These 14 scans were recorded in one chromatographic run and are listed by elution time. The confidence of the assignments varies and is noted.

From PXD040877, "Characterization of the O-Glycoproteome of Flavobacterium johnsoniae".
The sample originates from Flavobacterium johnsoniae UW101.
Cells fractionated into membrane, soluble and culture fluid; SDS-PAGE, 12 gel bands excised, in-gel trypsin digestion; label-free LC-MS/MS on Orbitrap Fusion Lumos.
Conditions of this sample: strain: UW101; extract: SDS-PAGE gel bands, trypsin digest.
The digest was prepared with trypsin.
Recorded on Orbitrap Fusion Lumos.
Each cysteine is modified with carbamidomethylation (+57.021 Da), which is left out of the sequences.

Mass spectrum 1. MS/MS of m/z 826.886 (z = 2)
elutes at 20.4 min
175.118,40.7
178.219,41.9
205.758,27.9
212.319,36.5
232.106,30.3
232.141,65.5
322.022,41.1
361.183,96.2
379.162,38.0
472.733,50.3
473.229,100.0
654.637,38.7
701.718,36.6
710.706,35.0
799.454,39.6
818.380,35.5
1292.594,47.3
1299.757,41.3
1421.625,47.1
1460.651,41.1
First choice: YNTITDAQNRN[Deamidated]EGR
P(correct): 0.65
Competing matches: none close
Peak labels:
y1	175.12
y2	232.14
y3	361.18
b3	379.16
y8^2	473.23
precursor-NH3^2	818.38
b11	1292.59
b12	1421.63
b13-H2O	1460.65

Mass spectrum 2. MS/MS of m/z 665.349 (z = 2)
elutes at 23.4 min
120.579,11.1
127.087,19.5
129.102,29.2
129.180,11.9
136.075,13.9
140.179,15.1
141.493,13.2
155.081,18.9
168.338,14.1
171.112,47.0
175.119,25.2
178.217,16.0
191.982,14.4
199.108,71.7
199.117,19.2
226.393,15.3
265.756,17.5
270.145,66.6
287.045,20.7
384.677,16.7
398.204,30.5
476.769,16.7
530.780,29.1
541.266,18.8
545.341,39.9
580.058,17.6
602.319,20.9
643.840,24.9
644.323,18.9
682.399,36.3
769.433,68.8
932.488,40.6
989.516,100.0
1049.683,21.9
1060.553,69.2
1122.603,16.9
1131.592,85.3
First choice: [Delta:H(2)C(2)]-TAAAGYSHTVAVR
P(correct): 0.80
Competing matches: none close
Peak labels:
imm. Y	136.08
a2	171.11
y1	175.12
b2	199.11
b3	270.15
b5	398.20
y10^2	530.78
y5	545.34
y6	682.40
y7	769.43
y8	932.49
y9	989.52
y10	1060.55
y11	1131.59

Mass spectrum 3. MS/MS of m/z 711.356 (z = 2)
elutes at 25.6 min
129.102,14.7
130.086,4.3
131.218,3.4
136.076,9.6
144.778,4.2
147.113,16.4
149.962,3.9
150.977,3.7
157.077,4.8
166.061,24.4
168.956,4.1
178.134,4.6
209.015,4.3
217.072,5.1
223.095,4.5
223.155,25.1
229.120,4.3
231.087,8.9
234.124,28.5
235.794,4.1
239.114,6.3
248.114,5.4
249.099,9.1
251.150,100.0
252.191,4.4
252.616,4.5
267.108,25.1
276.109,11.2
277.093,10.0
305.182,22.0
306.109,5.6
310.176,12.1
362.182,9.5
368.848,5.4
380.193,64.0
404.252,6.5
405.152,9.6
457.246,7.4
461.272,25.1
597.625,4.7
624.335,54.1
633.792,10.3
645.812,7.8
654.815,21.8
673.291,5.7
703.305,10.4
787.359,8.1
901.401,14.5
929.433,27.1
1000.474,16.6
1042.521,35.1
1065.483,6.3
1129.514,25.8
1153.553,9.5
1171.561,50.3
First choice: LHEISW[Dioxidation]YGVGTK
P(correct): 0.90
Competing matches: none close
Peak labels:
y1-H2O	129.10
y1-NH3	130.09
imm. Y	136.08
y1	147.11
a2	223.16
internal HE-CO	239.11
internal HE-H2O	249.10
b2	251.15
internal HE	267.11
y3	305.18
internal SW[Dioxidation]	306.11
b3-H2O	362.18
b3	380.19
y4	404.25
y5	461.27
y6	624.34
y11-H2O^2	645.81
y11^2	654.82
y8	929.43
y9	1042.52
y10-H2O	1153.55
y10	1171.56

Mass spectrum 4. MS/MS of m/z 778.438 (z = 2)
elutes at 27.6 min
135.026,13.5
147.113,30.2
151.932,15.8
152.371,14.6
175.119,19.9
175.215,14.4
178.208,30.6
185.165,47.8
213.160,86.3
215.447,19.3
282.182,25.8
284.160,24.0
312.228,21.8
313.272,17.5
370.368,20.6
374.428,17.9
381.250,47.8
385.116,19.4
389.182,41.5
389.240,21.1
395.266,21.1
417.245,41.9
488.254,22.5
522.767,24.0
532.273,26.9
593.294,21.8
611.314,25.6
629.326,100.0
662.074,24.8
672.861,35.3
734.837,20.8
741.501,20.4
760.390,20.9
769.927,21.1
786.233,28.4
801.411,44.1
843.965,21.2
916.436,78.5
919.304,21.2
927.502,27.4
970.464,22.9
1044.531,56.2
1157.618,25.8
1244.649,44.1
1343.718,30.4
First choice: IVVSIKDATPN[Deamidated]GNVK
P(correct): 0.99
Competing matches: none close
Peak labels:
y1	147.11
a2	185.17
b2	213.16
b3	312.23
b4-H2O	381.25
y4	417.25
y10^2	522.77
y5	532.27
y6	629.33
precursor-NH3^2	769.93
y8	801.41
y9	916.44
y10	1044.53
y11	1157.62
y12	1244.65
y13	1343.72

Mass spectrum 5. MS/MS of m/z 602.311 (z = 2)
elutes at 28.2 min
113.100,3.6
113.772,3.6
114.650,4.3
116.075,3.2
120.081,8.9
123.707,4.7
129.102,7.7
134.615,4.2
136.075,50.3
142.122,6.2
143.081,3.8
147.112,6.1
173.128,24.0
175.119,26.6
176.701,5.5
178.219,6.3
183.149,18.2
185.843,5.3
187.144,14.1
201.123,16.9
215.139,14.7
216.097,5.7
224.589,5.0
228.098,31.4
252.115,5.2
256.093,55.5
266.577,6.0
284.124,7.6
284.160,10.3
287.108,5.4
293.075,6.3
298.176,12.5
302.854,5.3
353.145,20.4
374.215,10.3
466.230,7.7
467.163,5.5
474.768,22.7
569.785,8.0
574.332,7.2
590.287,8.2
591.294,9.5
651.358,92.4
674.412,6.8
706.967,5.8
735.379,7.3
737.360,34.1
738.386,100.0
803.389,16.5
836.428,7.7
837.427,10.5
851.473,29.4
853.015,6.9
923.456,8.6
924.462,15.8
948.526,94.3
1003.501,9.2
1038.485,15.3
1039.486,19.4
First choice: [Delta:H(2)C(2)]-DNPLSPEIHR
P(correct): 0.85
Competing matches: none close
Peak labels:
internal LS-CO	173.13
y1	175.12
internal LS	201.12
a2	228.10
b2	256.09
internal PLS	298.18
b3	353.15
b4	466.23
y8^2	474.77
y5	651.36
y6	738.39
y7	851.47
y8	948.53

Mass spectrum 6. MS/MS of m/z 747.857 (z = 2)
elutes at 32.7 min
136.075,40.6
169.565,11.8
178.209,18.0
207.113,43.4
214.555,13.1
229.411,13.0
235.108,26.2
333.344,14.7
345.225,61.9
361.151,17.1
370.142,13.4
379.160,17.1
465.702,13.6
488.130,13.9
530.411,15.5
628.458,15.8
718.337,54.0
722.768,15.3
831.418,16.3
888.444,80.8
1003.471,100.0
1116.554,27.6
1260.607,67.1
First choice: YASGIN[Deamidated]GIEEDGIR
P(correct): 0.99
Competing matches: none close
Peak labels:
imm. Y	136.08
a2	207.11
b2	235.11
y3	345.23
b4-H2O	361.15
b4	379.16
y6	718.34
y7	831.42
y8	888.44
y9	1003.47
y10	1116.55
y12	1260.61

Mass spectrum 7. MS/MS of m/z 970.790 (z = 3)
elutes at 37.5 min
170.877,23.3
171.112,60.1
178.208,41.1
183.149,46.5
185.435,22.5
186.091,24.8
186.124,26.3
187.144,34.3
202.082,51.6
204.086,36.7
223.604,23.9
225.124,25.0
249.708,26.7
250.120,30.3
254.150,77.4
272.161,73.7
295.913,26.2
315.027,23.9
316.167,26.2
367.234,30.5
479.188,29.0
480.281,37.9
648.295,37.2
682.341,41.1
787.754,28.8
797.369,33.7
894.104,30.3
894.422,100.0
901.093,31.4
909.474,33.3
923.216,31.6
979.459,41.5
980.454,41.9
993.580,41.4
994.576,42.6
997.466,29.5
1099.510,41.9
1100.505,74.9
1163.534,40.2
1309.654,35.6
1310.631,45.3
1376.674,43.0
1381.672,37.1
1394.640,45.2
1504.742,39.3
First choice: GITLYEFSNVNYNGADKEPDSDYAVK isolated at M+1
P(correct): 0.85
Competing matches: none close
Peak labels:
b2	171.11
b3-H2O	254.15
b3	272.16
b4-H2O	367.23
y4	480.28
y6	682.34
y7	797.37
y8	894.42
y13	1394.64

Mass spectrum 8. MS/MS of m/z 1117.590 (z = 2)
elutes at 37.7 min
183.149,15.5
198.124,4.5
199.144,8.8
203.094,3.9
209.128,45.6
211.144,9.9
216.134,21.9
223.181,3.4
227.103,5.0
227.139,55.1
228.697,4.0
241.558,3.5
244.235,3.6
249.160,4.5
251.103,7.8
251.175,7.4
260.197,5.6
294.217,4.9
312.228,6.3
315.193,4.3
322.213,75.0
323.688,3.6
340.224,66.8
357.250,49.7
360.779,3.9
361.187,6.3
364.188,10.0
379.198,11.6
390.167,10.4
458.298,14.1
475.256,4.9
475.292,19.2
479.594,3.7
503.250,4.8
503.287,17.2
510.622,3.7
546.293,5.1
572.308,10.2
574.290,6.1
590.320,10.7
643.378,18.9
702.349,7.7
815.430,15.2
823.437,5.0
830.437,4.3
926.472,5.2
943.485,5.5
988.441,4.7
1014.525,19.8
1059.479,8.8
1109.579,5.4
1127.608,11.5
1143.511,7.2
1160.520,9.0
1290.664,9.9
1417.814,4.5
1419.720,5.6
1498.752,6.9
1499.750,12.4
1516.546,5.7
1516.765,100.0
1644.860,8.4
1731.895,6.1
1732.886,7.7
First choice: [Delta:H(2)C(2)]-ISLYSKPEYLAQGDNATPIK
P(correct): 0.90
Competing matches: none close
Peak labels:
internal PI-CO	183.15
internal SK-H2O	198.12
a2	199.14
b2-H2O	209.13
internal PI	211.14
internal SK	216.13
internal PE	227.10
b2	227.14
internal YS	251.10
y2	260.20
a3	312.23
b3-H2O	322.21
b3	340.22
y3	357.25
internal YSK-H2O	361.19
internal SLY	364.19
internal YSK	379.20
internal PEY	390.17
y4	458.30
a4	475.29
internal PEYL	503.25
b4	503.29
b5-H2O	572.31
internal PEYLA	574.29
b5	590.32
y6	643.38
internal PEYLAQ	702.35
y8	815.43
y9	943.49
y10	1014.53
y11	1127.61
y12	1290.66
y13	1419.72
y14-H2O	1498.75
y14-NH3	1499.75
y14	1516.77
y15	1644.86
y16	1731.90
y16 13C	1732.89

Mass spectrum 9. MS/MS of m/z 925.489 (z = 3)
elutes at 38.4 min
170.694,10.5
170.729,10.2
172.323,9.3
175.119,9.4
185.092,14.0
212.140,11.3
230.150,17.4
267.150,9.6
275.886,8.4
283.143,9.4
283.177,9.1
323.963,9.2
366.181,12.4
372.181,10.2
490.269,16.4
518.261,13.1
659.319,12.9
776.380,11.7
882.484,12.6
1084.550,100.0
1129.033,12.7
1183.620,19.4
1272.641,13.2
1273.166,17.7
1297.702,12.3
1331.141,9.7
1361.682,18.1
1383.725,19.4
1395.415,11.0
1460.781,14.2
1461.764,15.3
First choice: TKPSYGIVATEDKSIVPSIQFAMYK isolated at M+1
P(correct): 0.60
Competing matches: none close
Peak labels:
internal PS	185.09
b2-H2O	212.14
b2	230.15
internal PSYGI	518.26
y5	659.32
y9	1084.55
y10	1183.62
y23^2	1272.64
y12	1383.73

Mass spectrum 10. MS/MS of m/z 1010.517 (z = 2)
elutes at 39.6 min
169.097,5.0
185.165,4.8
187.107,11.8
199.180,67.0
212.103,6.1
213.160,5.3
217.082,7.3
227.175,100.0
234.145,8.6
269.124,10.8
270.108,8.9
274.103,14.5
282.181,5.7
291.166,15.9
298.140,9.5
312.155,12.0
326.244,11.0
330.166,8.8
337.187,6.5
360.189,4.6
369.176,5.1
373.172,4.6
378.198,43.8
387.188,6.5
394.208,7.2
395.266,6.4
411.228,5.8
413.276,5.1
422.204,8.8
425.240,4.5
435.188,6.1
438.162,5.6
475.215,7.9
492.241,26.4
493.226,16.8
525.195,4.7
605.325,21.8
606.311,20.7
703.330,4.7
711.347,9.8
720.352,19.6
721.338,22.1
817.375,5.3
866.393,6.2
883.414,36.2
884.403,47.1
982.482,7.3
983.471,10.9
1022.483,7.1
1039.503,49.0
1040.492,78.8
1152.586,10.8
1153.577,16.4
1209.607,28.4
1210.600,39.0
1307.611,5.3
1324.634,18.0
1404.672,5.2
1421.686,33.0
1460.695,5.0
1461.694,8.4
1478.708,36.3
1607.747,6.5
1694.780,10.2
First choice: LLVSEGPNGLGVYDIN[Deamidated]SGSK
P(correct): 0.65
Competing matches: LLVSEGPN[Deamidated]GLGVYDINSGSK, 0.30
Peak labels under the best match:
internal VS-H2O	169.10
internal LV-CO	185.17
internal VS	187.11
a2	199.18
internal PN	212.10
internal LV	213.16
internal SE	217.08
b2	227.18
y2	234.15
internal GPN	269.12
internal SEG	274.10
y3	291.17
b3	326.24
y4-H2O	360.19
internal VSEG	373.17
y4	378.20
b4-H2O	395.27
b4	413.28
internal GVYD	435.19
y5-H2O	475.22
y5	493.23
y6	606.31
y7-H2O	703.33
y14^2	711.35
y7	721.34
y8-H2O	866.39
y8	884.40
y9	983.47
y10-H2O	1022.48
y10	1040.49
y11	1153.58
y12	1210.60
y13-NH3	1307.61
y13	1324.63
y14-NH3	1404.67
y14	1421.69
y15-H2O	1460.70
y15-NH3	1461.69
y15	1478.71
y16	1607.75
y17	1694.78

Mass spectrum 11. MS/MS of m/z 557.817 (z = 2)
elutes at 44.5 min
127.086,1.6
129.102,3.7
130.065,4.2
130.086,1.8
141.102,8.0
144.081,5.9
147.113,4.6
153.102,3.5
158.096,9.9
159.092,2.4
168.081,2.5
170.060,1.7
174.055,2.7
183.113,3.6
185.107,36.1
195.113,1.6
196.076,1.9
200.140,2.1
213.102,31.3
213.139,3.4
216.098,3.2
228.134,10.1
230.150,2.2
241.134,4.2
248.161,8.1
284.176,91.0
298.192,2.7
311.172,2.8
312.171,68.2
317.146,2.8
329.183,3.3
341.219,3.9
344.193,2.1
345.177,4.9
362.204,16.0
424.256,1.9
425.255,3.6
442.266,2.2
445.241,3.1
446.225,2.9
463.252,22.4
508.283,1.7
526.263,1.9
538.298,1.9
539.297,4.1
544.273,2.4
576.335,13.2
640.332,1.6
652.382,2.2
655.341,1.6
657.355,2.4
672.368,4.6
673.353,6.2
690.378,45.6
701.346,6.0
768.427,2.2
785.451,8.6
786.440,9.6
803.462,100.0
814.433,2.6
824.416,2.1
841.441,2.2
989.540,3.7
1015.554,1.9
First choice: [Delta:H(2)C(2)]-VWINLTNTK
P(correct): 0.70
Competing matches: none close
Peak labels:
y1-H2O	129.10
y1-NH3	130.09
y1	147.11
imm. W	159.09
internal IN-CO	200.14
internal TN	216.10
internal IN	228.13
y2-H2O	230.15
y2	248.16
a2	284.18
internal NLT-H2O	311.17
b2	312.17
internal TNT	317.15
internal NLT	329.18
internal INL	341.22
y3-H2O	344.19
y3-NH3	345.18
y3	362.20
b3	425.26
internal INLT	442.27
y4-H2O	445.24
y4-NH3	446.23
y4	463.25
b4	539.30
y5	576.34
b5	652.38
y6-H2O	672.37
y6-NH3	673.35
y6	690.38
y7-H2O	785.45
y7-NH3	786.44
y7	803.46
y8	989.54

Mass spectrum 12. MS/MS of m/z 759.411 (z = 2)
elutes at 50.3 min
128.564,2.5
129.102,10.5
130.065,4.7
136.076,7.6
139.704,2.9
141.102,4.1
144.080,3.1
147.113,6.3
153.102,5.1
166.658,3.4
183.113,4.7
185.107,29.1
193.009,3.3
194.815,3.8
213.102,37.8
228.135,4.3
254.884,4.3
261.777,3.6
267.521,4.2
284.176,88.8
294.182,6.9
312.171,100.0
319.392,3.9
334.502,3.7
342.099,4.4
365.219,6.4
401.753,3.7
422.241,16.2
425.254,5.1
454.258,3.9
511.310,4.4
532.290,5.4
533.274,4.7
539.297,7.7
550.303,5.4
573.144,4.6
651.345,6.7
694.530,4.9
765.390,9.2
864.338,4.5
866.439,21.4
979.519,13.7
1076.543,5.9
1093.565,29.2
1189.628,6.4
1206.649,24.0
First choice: [Delta:H(2)C(2)]-VWINLTNTQGAFK
P(correct): 0.75
Competing matches: none close
Peak labels:
y1-H2O	129.10
y1	147.11
internal IN	228.14
a2	284.18
y2	294.18
b2	312.17
y3	365.22
y4	422.24
b3	425.25
y5-NH3	533.27
b4	539.30
y5	550.30
y6	651.35
y7	765.39
y8	866.44
y9	979.52
y10-NH3	1076.54
y10	1093.57
y11-NH3	1189.63
y11	1206.65

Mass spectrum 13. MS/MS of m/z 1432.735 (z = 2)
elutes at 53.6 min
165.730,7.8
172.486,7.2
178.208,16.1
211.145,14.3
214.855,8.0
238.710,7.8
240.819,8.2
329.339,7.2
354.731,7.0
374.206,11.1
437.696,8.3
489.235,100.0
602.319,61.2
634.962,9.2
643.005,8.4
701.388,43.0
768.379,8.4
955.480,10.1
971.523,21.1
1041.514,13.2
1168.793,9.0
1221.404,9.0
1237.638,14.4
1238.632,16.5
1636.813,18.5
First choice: [Delta:H(2)C(2)]-LAYDLVVNGVGTPSTNPVSSVLESYEK
P(correct): 0.40
Competing matches: none close
Peak labels:
b2	211.15
b3	374.21
b4	489.24
b5	602.32
b6	701.39
y6	768.38
b9	971.52
y9	1041.51
y11	1237.64
y11 13C	1238.63
y15	1636.81

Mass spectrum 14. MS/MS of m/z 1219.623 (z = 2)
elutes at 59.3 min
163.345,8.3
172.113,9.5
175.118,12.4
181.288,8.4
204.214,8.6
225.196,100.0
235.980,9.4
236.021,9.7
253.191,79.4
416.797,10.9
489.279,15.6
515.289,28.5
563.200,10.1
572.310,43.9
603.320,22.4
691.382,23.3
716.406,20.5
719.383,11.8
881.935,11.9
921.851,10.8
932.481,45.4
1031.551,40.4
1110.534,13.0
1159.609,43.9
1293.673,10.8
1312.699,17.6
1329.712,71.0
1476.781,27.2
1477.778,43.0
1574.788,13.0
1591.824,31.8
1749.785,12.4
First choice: [Delta:H(2)C(2)]-LLFDGFENFGLQVSEINGGSLR
P(correct): 0.90
Competing matches: none close
Peak labels:
y1	175.12
a2	225.20
b2	253.19
y5	489.28
b4	515.29
b5	572.31
y6	603.32
a6	691.38
y7	716.41
b6	719.38
y9	932.48
y10	1031.55
y11	1159.61
y13-NH3	1312.70
y13	1329.71
y14	1476.78
y14 13C	1477.78